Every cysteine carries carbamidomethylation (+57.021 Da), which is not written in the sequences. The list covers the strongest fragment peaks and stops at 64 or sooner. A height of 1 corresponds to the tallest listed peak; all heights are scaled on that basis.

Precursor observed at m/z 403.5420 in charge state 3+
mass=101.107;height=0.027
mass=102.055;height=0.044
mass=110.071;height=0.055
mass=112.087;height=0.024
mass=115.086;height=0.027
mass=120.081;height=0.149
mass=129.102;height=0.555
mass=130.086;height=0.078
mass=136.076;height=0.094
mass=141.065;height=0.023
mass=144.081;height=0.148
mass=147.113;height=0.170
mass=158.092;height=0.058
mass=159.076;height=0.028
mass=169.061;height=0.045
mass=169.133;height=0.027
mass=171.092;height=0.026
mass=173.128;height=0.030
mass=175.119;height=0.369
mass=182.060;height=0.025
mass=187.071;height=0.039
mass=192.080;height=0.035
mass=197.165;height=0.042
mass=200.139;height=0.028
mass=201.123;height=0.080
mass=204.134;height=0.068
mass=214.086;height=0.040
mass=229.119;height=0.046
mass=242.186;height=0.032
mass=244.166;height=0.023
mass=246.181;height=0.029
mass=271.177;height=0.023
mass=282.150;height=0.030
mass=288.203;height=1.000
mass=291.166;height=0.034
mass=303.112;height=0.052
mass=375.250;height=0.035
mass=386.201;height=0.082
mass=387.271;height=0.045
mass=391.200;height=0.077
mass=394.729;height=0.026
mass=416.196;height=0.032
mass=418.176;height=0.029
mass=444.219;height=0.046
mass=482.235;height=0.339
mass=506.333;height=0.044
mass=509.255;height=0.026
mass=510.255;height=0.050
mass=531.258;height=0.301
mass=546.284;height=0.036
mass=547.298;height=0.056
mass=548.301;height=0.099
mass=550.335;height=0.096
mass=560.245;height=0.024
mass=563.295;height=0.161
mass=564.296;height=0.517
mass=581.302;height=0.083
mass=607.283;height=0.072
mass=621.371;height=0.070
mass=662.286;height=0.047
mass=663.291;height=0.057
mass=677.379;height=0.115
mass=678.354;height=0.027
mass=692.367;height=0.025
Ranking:
- KCELPVGSYR | secure
Precursor mass error: +1.8 ppm | Intensity explained: 25% | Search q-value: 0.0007 | Neutral mass: 1207.604 Da | Residues the ladder does not order: K1-E3, G7-Y9
Marked peaks: 175.119 = y1; 482.235 = y4; 531.258 = b4; 563.295 = y5-H2O; 136.076 = imm(Y); 581.302 = y5; 158.092 = y1-NH3; 102.055 = imm(E); 282.150 = y5-H2O++; 418.176 = b3; 678.354 = y6; 101.107 = a1; 112.087 = imm(R-NH3)

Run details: Sample: Nicotiana benthamiana. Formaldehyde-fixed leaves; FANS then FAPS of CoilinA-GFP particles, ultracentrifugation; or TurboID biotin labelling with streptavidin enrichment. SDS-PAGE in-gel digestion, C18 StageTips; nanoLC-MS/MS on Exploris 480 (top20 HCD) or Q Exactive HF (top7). Experimental condition: material: leaf nuclear fractions and isolated Cajal bodies; extract: fluorescence-activated sorted nuclei and particles, crosslink reversed; method: label-free, Orbitrap Exploris 480, top20 HCD; pooled peak list. Digestion: trypsin. These are deconvoluted peaks, so an ion of higher charge, the precursor included, can appear at its 1+ m/z.